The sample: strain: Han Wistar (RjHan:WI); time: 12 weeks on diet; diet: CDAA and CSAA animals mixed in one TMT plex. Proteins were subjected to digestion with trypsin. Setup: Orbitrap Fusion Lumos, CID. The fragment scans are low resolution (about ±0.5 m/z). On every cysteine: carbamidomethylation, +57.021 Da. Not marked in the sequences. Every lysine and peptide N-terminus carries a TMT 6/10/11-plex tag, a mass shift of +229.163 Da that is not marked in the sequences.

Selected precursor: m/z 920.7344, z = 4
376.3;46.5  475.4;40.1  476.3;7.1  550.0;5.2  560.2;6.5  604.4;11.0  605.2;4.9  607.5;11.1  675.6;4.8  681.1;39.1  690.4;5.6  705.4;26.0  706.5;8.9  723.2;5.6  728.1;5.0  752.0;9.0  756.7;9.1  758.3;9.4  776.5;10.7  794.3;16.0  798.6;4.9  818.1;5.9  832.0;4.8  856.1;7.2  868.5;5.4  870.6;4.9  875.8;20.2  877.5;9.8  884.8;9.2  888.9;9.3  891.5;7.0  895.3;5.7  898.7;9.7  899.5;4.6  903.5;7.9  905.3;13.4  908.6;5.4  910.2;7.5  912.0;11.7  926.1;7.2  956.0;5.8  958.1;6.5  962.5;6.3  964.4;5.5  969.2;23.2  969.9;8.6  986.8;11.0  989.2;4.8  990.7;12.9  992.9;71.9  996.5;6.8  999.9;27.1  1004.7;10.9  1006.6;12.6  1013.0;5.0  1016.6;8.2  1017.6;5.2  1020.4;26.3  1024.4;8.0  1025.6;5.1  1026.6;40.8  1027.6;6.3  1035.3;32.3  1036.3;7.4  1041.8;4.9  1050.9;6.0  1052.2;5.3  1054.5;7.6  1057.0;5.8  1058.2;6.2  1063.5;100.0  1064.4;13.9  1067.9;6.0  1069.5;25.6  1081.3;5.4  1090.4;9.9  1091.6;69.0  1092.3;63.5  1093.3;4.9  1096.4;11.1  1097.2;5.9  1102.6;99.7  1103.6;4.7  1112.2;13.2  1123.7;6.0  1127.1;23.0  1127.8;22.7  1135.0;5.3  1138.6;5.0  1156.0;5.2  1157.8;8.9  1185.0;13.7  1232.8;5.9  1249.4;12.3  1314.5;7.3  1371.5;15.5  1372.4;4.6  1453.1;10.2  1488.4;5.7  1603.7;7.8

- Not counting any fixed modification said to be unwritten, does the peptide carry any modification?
  None to report.

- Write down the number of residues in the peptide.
  The peptide is 26 residues long.

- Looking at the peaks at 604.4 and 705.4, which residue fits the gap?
  The spacing comes out at 101.0. That corresponds to threonine (T), residue mass 101.0.

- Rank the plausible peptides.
  1. VLEVAKDFPEYTFAIADEEDYATEVK, probability 99%

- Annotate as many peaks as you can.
  y1+: 376.3
y2+: 475.4
y2+ isotope: 476.3
b6++: 550.0
y3+: 604.4
y3+ isotope: 605.2
b7++: 607.5
b8++: 681.1
y4+: 705.4
y4+ isotope: 706.5
y5+: 776.5
b10++: 794.3
b11++: 875.8
b12++: 926.1
b13-H2O++: 990.7
b13++: 999.9
b14++: 1035.3
y7+: 1054.5
b15++: 1091.6
y17++: 1112.2
b16++: 1127.1
b17++: 1185.0
b18++: 1249.4
b20++: 1371.5
b21++: 1453.1
b22++: 1488.4

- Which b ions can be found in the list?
  b6, b7, b8, b10, b11, b12, b13, b14, b15, b16, b17, b18, b20, b21 and b22.